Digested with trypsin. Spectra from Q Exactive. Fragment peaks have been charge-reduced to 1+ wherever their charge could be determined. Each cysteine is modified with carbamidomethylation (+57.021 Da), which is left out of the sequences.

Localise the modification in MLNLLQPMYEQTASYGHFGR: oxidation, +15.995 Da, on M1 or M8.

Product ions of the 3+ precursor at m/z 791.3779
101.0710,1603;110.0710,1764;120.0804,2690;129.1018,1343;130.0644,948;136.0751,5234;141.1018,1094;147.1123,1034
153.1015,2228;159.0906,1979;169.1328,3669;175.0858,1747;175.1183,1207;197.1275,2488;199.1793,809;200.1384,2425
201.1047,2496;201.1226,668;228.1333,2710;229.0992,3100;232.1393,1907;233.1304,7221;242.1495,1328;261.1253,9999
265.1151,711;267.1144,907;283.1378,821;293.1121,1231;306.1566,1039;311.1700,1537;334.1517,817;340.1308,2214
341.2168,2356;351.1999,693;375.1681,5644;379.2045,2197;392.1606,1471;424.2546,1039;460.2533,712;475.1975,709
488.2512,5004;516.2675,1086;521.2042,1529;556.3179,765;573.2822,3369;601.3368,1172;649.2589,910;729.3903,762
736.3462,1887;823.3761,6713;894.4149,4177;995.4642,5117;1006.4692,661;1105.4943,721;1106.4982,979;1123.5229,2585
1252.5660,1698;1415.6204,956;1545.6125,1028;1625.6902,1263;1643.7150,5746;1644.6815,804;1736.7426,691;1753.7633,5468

On the basis of b2+ at 261.1253, b3+ at 375.1681 and y14+ at 1643.7150, the site that fits is M1, not M8. The site turns out to be M1: M[Oxidation]LNLLQPMYEQTASYGHFGR.

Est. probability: 99%
Matched peaks:
- 101.0710: Imm-Q
- 110.0710: Imm-H
- 120.0804: Imm-F
- 136.0751: Imm-Y
- 175.1183: y1+
- 197.1275: b2-CH4SO+
- 200.1384: int. LN-CO
- 201.1047: int. PM-CO
- 228.1333: int. LN
- 229.0992: int. PM
- 232.1393: y2+
- 233.1304: a2+
- 242.1495: int. LQ
- 261.1253: b2+
- 265.1151: int. YE-CO
- 293.1121: int. YE
- 311.1700: b3-CH4SO+
- 341.2168: int. LNL
- 375.1681: b3+
- 379.2045: y3+
- 392.1606: int. PMY
- 424.2546: b4-CH4SO+
- 460.2533: a4+
- 488.2512: b4+
- 516.2675: y4+
- 521.2042: int. PMYE
- 573.2822: y5+
- 601.3368: b5+
- 649.2589: int. PMYEQ
- 729.3903: b6+
- 736.3462: y6+
- 823.3761: y7+
- 894.4149: y8+
- 995.4642: y9+
- 1106.4982: y10-NH3+
- 1123.5229: y10+
- 1252.5660: y11+
- 1415.6204: y12+
- 1625.6902: y14-H2O+
- 1643.7150: y14+
- 1753.7633: y15-H2O+